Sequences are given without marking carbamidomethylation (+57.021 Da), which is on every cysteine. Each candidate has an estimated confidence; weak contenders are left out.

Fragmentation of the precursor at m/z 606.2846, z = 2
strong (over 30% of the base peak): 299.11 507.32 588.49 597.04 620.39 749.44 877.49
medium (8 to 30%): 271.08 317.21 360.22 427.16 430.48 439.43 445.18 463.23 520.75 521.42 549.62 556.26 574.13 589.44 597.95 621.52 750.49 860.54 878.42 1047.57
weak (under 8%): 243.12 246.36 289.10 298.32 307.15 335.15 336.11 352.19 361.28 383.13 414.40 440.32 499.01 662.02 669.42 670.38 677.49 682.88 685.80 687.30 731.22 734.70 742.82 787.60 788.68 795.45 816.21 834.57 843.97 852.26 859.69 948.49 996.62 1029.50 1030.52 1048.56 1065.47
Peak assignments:
246.36	y2 +VK
360.22	y3 +N
507.32	y4 +M[Oxidation]
620.39	y5 +L
749.44	y6 +E
877.49	y7 +Q
439.43	y7^2
520.75	y8^2 +Y
335.15	b2 +[Acetyl]-EY
463.23	b3 +Q
852.26	b6 +ELM[Oxidation]
1065.47	b8 +NV
860.54	y7-NH3
430.48	y7-H2O^2
317.21	b2-H2O
445.18	b3-H2O
687.30	b5-H2O
948.49	b7-H2O
1047.57	b8-H2O
307.15	a2
597.04	prec-H2O^2
361.28	y3+i
621.52	y5+i
750.49	y6+i
878.42	y7+i
Best match: [Acetyl]-EYQELM[Oxidation]NVK (prob. 0.60)
Observed mass: 1210.555 Da

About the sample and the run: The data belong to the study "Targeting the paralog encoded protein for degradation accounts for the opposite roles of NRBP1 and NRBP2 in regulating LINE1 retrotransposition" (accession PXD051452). The biological material was derived from Homo sapiens. Sample details: strain: MCF-7; material: cells; extract: immunoprecipitate, in-gel trypsin digest. Cleavage enzyme: trypsin. Fragment m/z values are accurate only to about 0.5.